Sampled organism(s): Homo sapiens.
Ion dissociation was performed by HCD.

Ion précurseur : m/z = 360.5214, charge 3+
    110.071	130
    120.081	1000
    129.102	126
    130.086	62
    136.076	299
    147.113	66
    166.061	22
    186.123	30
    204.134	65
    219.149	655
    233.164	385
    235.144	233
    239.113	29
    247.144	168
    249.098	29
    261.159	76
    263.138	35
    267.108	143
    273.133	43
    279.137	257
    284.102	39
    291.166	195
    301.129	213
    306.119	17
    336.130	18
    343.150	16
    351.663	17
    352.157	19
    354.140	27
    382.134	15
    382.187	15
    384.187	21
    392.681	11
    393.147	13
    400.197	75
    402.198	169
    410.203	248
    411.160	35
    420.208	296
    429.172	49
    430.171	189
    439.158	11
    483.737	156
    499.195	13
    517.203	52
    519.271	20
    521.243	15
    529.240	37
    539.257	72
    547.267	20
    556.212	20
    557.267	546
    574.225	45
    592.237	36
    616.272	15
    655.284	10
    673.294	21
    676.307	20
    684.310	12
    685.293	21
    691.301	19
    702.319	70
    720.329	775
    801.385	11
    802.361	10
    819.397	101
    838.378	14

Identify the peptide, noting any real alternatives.
LFVYHESGK
Confidence: 0.99

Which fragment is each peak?
imm H: 110.07
imm F: 120.08
y1-H2O: 129.10
y1-NH3: 130.09
imm Y: 136.08
y1: 147.11
y2-H2O: 186.12
y2: 204.13
int(FV-CO): 219.15
a2: 233.16
int(VY-CO): 235.14
int(HE-CO): 239.11
int(FV): 247.14
int(HE-H2O): 249.10
b2: 261.16
int(VY): 263.14
int(HE): 267.11
int(YH-CO): 273.13
y5++: 279.14
y3: 291.17
int(YH): 301.13
int(HES-H2O): 336.13
y6-H2O++: 351.66
y6-NH3++: 352.16
int(HES): 354.14
int(VYH): 400.20
y4-H2O: 402.20
y7++: 410.20
int(HESG): 411.16
y4: 420.21
int(YHE): 430.17
y8++: 483.74
int(YHES): 517.20
int(VYHE): 529.24
y5-H2O: 539.26
int(FVYH): 547.27
y5: 557.27
y6-H2O: 702.32
y6: 720.33
y7-H2O: 801.39
y7: 819.40

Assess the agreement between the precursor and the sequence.
Calculated m/z 360.5222 implies an error of -2.2 ppm.

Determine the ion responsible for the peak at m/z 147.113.
The m/z 147.113 peak is y1, meaning the last residue (K), charge 1+.